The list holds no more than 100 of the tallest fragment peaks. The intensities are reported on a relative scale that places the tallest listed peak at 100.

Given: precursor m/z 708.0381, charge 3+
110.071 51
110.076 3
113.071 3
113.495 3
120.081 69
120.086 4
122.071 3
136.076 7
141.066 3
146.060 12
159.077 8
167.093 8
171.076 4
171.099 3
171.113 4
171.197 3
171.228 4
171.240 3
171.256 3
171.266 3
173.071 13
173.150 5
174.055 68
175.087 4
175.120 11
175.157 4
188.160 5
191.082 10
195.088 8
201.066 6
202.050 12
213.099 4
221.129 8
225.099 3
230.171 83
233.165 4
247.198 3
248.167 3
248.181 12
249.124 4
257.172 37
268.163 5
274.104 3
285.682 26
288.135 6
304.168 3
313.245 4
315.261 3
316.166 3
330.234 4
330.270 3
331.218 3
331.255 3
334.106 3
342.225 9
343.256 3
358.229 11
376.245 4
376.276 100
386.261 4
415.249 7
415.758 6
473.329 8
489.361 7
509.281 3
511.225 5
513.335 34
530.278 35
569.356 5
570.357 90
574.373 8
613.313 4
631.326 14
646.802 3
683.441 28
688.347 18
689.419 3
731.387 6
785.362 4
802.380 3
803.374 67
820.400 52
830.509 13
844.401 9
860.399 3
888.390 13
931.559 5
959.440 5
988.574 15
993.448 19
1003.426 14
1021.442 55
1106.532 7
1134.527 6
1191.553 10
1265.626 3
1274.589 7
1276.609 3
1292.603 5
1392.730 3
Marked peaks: y1 +K(tmt) 376.276, y2 +H 513.335, y2²⁺ 257.172, y3 +G 570.357, y3²⁺ 285.682, y4 +L 683.441, y4²⁺ 342.225, y5 +F 830.509, y5²⁺ 415.758, y6 +T 931.559, y7 +G 988.574, b1 +(tmt)-Q 358.229, b2 +G 415.249, b3 +D 530.278, b4 +T 631.326, b5 +G 688.347, b6 +D 803.374, b7 +W(diox) 1021.442, b8 +I 1134.527, b9 +G 1191.553, b10 +T 1292.603, b4-H2O 613.313, b6-H2O 785.362, b7-H2O 1003.426, b10-H2O 1274.589, a1 330.234, a7 993.448, a8 1106.532, internal TG-H2O 141.066, internal TG 159.077, internal GH-CO 167.093, internal IG 171.113, internal GH 195.088, internal TF-CO 221.129, internal TF 249.124, internal GDT 274.104, internal DW(diox) 334.106, Imm-H 110.071, Imm-F 120.081, cleaved tag 230.171
Peptide: (tmt)-QGDTGDW(diox)IGTFLGHK(tmt)
Assignment confidence: 0.90
Close rivals: n/a
Formula: C89[13C]8H146N22[15N]2O29 | Calculated monoisotopic mass: 2121.0897 Da | Precursor mass error: +1.3 ppm | Matched intensity: 69% | Stretches of unproven order: none

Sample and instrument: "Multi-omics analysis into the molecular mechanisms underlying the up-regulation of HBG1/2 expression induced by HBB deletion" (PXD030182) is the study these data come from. Sample source (organism): Homo sapiens. The sample: strain: HUDEP2; material: cells; mixed conditions: wild type and HBB knockout. The enzyme used for digestion was trypsin. Instrument: LTQ Orbitrap (fragmentation by HCD).